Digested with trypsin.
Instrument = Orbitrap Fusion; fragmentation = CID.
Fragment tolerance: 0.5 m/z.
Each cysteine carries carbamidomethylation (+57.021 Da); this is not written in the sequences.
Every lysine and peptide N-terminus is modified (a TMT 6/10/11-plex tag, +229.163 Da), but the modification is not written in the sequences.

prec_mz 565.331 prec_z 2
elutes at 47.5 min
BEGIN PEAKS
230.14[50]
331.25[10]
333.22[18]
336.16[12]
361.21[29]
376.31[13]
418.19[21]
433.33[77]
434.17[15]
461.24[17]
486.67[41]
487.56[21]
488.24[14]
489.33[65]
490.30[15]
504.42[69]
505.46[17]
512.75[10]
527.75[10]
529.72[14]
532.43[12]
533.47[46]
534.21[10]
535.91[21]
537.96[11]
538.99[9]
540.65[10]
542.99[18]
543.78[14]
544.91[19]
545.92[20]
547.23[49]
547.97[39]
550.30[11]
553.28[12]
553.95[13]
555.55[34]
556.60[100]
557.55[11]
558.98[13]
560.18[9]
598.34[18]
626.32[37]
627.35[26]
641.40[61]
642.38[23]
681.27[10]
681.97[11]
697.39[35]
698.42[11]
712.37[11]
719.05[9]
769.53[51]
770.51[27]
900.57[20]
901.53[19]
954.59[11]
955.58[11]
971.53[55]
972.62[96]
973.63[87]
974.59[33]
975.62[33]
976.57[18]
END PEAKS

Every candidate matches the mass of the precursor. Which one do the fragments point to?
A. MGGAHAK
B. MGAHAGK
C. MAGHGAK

B, peptide MGAHAGK. Count the b and y ions that match: 6 for A, 11 for B and 8 for C.

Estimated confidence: confident, 99%
Fragment ions:
333.22,a1
361.21,b1
376.31,y1
418.19,b2
433.33,y2
434.17,y2 M+1
461.24,a3
489.33,b3
490.30,b3 M+1
504.42,y3
505.46,y3 M+1
556.60,precursor-H2O^2
626.32,b4
641.40,y4
642.38,y4 M+1
697.39,b5
698.42,b5 M+1
712.37,y5
769.53,y6
770.51,y6 M+1